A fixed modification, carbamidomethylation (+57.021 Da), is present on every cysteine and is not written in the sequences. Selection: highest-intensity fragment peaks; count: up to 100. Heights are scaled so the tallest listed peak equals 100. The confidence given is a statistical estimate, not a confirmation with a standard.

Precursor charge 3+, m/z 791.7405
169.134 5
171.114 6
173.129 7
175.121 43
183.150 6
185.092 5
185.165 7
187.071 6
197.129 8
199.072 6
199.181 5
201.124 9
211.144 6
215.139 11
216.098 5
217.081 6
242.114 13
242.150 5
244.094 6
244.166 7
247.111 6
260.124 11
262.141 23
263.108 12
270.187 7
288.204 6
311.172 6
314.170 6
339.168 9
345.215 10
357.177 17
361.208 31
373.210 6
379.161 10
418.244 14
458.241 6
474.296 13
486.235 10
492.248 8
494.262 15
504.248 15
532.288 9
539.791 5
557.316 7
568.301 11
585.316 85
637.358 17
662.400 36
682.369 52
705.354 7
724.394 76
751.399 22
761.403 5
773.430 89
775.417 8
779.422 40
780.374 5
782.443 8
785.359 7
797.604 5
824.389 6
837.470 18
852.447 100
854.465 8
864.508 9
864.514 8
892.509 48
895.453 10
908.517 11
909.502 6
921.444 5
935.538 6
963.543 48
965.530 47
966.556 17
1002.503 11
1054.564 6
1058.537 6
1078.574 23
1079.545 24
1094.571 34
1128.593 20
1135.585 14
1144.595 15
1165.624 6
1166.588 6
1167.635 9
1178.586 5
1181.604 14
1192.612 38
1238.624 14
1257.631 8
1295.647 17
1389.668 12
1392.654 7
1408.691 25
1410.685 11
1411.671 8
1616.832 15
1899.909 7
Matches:
* LRWEPPLADGGSEITNYIVDK | 99%
Modified residues: none; Chemical formula: C107H165N27O34; Error: -0.7 ppm; Matched intensity: 54%; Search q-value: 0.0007; Source protein: Titin isoform X1 (ttn.2, A0AC58GHF7); Species: Danio rerio; Neutral mass: 2372.200 Da
Fragment annotation: {"183.150": "internal PL-CO", "187.071": "internal AD", "197.129": "internal IT-H2O", "199.072": "internal SE-H2O", "211.144": "internal PL", "215.139": "internal IT", "216.098": "internal TN", "217.081": "internal SE", "244.094": "internal ADG", "262.141": "y2", "270.187": "b2", "357.177": "internal LADG", "361.208": "y3", "379.161": "internal TNY", "474.296": "y4", "492.248": "internal ITNY", "494.262": "internal PPLAD", "539.791": "b9++", "568.301": "b10++", "585.316": "b4", "637.358": "y5", "682.369": "b5", "751.399": "y6", "761.403": "b14++", "779.422": "b6", "852.447": "y7", "864.508": "a7", "892.509": "b7", "963.543": "b8", "965.530": "y8", "1078.574": "b9", "1094.571": "y9", "1135.585": "b10", "1181.604": "y10", "1192.612": "b11", "1238.624": "y11", "1295.647": "y12", "1392.654": "y13-H2O", "1408.691": "b13", "1410.685": "y13", "1899.909": "b17"}

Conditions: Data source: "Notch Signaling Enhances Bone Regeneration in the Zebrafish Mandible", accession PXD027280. Sample species: Danio rerio. Recorded for this sample: material: regenerating mandible tissue. Protein cleavage by trypsin. The data come from Q Exactive HF. Charge deconvolution was applied to those fragments whose charge was readable.